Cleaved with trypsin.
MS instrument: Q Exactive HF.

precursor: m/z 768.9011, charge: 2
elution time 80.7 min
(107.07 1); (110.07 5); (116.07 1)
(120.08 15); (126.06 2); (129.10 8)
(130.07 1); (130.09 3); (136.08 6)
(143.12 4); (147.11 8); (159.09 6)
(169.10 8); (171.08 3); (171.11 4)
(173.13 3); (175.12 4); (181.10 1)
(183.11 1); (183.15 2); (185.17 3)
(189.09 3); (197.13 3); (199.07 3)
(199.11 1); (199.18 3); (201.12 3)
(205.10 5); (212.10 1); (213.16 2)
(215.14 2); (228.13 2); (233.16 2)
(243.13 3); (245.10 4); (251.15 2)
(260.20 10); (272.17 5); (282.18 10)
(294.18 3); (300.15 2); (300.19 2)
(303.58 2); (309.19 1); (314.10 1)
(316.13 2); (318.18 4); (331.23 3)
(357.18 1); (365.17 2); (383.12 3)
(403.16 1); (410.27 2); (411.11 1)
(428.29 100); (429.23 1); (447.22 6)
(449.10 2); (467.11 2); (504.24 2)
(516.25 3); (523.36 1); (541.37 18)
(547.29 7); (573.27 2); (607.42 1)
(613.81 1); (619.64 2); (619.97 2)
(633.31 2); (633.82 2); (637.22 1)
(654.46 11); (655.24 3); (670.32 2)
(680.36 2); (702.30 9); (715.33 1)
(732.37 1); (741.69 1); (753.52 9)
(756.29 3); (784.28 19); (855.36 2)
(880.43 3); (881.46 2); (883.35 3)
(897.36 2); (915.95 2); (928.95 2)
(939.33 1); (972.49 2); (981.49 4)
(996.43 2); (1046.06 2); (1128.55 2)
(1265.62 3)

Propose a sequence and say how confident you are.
{"FGLEGC[Trioxidation]EVLIPALK": "90%"}

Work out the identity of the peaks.
y4 at 428.29, b7 at 784.28, y5 at 541.37, immonium F at 120.08, y6 at 654.46, internal IPA at 282.18, y2 at 260.20, y7 at 753.52, y1-H2O at 129.10, internal PA at 169.10, y1 at 147.11, b4 at 447.22, b2 at 205.10, internal GL-CO at 143.12, b3 at 318.18, internal GL at 171.11, b8 at 883.35, y3 at 331.23, y1-NH3 at 130.09, b6 at 655.24, internal VL-CO at 185.17, a7 at 756.29, internal LE at 243.13, internal EGC[Trioxidation]E at 467.11, internal VL at 213.16, b5 at 504.24, y4-H2O at 410.27, internal GLE at 300.15, a8 at 855.36, internal LE-CO at 215.14, b9 at 996.43, internal GLEG at 357.18

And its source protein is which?
2-oxoglutarate dehydrogenase complex component E1 (OGDH, Q148N0), residues 278 to 291; it is shared, with other genes numbering 1.